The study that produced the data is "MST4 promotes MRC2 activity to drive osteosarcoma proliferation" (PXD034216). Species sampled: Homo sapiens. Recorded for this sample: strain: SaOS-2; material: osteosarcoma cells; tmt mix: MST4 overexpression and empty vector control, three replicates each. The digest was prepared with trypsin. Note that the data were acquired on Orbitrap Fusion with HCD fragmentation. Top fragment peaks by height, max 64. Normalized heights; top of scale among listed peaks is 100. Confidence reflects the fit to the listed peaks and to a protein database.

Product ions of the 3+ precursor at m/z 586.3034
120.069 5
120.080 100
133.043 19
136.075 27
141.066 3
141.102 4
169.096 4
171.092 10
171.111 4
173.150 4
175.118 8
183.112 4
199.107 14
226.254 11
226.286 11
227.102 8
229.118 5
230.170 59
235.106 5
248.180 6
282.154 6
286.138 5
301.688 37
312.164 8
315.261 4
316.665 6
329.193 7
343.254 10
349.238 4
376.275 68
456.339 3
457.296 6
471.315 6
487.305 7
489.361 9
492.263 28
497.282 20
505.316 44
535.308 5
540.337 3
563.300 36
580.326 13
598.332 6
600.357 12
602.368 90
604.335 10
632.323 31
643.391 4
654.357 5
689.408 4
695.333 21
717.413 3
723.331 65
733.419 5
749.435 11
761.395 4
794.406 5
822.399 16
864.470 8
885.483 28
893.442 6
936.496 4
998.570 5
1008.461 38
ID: (+229.16)-FDAC(+57.02)VADFPEK(+229.16) - 99%
Formula: C74[13C]8H123N15[15N]2O23S | Calculated mass: 1755.8908 Da | Precursor error: -1.4 ppm | Backbone bonds with an ion: 9 of 10 | Species: Homo sapiens
Peak annotations:
* 376.275 = y1
* 505.316 = y2
* 602.368 = y3
* 301.688 = y3^2
* 749.435 = y4
* 864.470 = y5
* 492.263 = b2
* 563.300 = b3
* 723.331 = b4
* 822.399 = b5
* 893.442 = b6
* 1008.461 = b7
* 487.305 = y2-H2O
* 349.238 = a1
* 535.308 = a3
* 695.333 = a4
* 794.406 = a5
* 171.111 = VA internal
* 199.107 = PE-CO internal
* 227.102 = PE internal
* 286.138 = VAD internal
* 120.080 = F immonium
* 133.043 = C(cam) immonium
* 230.170 = tag ion